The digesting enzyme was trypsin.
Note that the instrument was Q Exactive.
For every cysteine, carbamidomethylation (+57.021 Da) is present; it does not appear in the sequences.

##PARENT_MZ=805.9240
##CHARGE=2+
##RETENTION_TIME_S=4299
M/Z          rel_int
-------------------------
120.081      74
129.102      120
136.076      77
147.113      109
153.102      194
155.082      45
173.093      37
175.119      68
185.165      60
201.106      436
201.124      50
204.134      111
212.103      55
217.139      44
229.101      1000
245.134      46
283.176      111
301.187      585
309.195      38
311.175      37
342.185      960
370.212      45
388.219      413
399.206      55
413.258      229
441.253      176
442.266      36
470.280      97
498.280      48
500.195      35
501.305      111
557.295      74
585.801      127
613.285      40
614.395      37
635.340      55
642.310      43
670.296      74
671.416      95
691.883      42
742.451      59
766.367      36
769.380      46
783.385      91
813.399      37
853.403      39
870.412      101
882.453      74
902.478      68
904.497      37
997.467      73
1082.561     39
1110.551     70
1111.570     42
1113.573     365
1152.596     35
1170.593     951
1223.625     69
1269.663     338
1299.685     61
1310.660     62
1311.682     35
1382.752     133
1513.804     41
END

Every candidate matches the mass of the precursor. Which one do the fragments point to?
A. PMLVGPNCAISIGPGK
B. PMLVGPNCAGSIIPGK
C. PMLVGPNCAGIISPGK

Answer: C (PMLVGPNCAGIISPGK). How many b and y ions match? 20 for A, 22 for B and 26 for C.

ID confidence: secure, 99%
Interpreted peaks:
129.102: y1-H2O
147.113: y1
155.082: int. GP
201.106: a2
201.124: int. IS
204.134: y2
212.103: int. PN
217.139: int. ML-CO
229.101: b2
245.134: int. ML
283.176: y3-H2O
301.187: y3
342.185: b3
370.212: y4-H2O
388.219: y4
413.258: a4
441.253: b4
470.280: a5
498.280: b5
500.195: int. PNCAG
501.305: y5
557.295: y11²⁺
585.801: y12²⁺
614.395: y6
635.340: y13²⁺
671.416: y7
691.883: y14²⁺
742.451: y8
902.478: y9
997.467: b10
1110.551: b11
1113.573: y11
1152.596: y12-H2O
1170.593: y12
1223.625: b12
1269.663: y13
1310.660: b13
1382.752: y14
1513.804: y15